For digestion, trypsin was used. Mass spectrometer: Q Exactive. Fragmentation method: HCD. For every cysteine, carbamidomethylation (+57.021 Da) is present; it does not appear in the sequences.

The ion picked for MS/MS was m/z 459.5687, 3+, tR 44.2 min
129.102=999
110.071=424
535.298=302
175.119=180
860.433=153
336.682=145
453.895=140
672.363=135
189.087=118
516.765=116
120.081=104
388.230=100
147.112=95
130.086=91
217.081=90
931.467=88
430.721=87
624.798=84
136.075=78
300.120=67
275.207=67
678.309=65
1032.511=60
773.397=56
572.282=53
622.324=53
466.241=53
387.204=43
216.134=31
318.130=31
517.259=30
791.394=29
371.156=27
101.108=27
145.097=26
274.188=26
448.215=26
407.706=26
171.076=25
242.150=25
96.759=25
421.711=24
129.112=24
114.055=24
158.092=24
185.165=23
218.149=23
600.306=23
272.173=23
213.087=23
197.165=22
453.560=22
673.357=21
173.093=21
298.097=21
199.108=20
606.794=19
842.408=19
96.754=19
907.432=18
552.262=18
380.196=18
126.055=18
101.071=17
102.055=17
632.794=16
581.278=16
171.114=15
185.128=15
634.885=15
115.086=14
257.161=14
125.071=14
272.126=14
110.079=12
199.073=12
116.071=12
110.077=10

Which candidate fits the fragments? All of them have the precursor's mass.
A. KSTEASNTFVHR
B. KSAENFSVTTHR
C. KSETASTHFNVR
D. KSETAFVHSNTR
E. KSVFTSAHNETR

Selected: C, KSETASTHFNVR.

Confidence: 99%
Assigned peaks: 101.11 [a1] | 102.06 [Imm-E] | 110.07 [Imm-H] | 120.08 [Imm-F] | 129.11 [Imm-R] | 158.09 [y1-NH3] | 171.08 [internal ST-H2O] | 173.09 [b3²⁺] | 175.12 [y1] | 189.09 [internal ST] | 199.07 [internal SE-H2O] | 199.11 [b2-NH3] | 216.13 [b2] | 217.08 [internal SE] | 257.16 [y2-NH3] | 274.19 [y2] | 300.12 [internal SET-H2O] | 318.13 [internal SET] | 336.68 [y5²⁺] | 387.20 [y6²⁺] | 388.23 [y3] | 421.71 [b8²⁺] | 430.72 [y7²⁺] | 453.56 [precursor-H2O³⁺] | 453.90 [precursor-NH3³⁺] | 466.24 [y8²⁺] | 516.77 [y9²⁺] | 517.26 [b5] | 535.30 [y4] | 552.26 [b10²⁺] | 572.28 [y10-H2O²⁺] | 581.28 [y10²⁺] | 624.80 [y11²⁺] | 672.36 [y5] | 773.40 [y6] | 842.41 [b8] | 860.43 [y7] | 931.47 [y8] | 1032.51 [y9]